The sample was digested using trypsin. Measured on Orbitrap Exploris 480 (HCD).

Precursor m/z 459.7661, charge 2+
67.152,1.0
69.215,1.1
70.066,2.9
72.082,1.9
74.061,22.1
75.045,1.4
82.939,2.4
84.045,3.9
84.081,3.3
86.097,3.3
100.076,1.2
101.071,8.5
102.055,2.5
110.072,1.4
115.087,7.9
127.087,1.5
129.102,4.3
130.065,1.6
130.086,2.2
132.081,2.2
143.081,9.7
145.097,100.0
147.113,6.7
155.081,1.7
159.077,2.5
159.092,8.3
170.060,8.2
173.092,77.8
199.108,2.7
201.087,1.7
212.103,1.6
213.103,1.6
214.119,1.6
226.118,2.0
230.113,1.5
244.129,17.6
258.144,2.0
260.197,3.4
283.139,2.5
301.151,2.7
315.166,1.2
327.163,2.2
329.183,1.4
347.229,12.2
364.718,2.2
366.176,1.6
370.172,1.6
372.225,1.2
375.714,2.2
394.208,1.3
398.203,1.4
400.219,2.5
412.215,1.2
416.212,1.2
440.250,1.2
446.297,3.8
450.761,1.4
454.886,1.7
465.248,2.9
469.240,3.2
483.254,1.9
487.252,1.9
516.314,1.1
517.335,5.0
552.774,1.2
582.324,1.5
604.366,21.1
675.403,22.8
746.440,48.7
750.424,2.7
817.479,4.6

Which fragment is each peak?
imm V = 72.082; a1 = 74.061; imm K-NH3 = 84.081; imm L/I = 86.097; internal AA-CO = 115.087; y1-H2O = 129.102; y1-NH3 = 130.086; internal AA = 143.081; a2 = 145.097; y1 = 147.113; b2-H2O = 155.081; internal AS = 159.077; b2 = 173.092; internal AAS-H2O = 212.103; internal AAA = 214.119; b3-H2O = 226.118; internal AAS = 230.113; b3 = 244.129; internal SAV = 258.144; y2 = 260.197; internal AAAS = 301.151; b4 = 315.166; internal ASAV = 329.183; y3 = 347.229; y8-H2O²⁺ = 364.718; y4 = 446.297; precursor-H2O²⁺ = 450.761; y5 = 517.335; y6 = 604.366; y7 = 675.403; y8 = 746.440; y9 = 817.479

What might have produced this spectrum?
TAAASAVSIK
Confidence: very strong, 99%

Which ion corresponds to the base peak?
m/z 145.097 is a2: the first 2 residues (TA), charge 1+, minus CO.

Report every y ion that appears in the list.
y1, y2, y3, y4, y5, y6, y7, y8 and y9.